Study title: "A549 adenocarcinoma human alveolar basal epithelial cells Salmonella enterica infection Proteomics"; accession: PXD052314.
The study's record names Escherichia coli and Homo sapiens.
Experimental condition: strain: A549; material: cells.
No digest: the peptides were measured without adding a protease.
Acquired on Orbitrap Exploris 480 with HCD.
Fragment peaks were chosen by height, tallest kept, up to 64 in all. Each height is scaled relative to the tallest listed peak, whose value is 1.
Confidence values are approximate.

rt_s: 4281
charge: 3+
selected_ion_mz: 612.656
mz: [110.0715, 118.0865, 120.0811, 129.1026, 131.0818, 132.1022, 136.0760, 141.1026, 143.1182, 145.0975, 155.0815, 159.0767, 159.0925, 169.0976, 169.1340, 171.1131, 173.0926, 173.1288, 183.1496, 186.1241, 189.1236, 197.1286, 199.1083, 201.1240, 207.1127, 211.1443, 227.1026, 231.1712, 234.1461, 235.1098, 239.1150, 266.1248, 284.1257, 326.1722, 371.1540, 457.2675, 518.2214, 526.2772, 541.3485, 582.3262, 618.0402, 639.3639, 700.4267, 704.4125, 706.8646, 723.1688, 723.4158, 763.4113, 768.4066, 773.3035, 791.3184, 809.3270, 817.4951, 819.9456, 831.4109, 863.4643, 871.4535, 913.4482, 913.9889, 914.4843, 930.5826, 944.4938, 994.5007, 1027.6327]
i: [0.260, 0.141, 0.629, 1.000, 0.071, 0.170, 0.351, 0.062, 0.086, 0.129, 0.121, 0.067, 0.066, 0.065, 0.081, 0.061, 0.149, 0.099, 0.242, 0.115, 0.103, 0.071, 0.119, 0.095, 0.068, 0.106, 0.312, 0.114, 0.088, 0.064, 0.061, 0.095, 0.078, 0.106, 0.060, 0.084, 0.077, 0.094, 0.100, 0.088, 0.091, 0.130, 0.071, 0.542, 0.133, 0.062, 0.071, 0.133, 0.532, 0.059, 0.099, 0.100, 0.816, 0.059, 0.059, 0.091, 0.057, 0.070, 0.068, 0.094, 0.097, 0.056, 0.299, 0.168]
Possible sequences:
1) ATESFASDPILYRPVAV | almost certain
Order taken from the database: A1-T2, E3-D8, R13-V15
Peaks accounted for:
118.0865,y1
120.0811,imm. F
136.0760,imm. Y
145.0975,a2
155.0815,b2-18
171.1131,y2-18
173.0926,b2
189.1236,y2
284.1257,b3-18
326.1722,int(DPI)
371.1540,b4-18
518.2214,b5-18
541.3485,y5
704.4125,y6
791.3184,b8-18
809.3270,b8
817.4951,y7
930.5826,y8
1027.6327,y9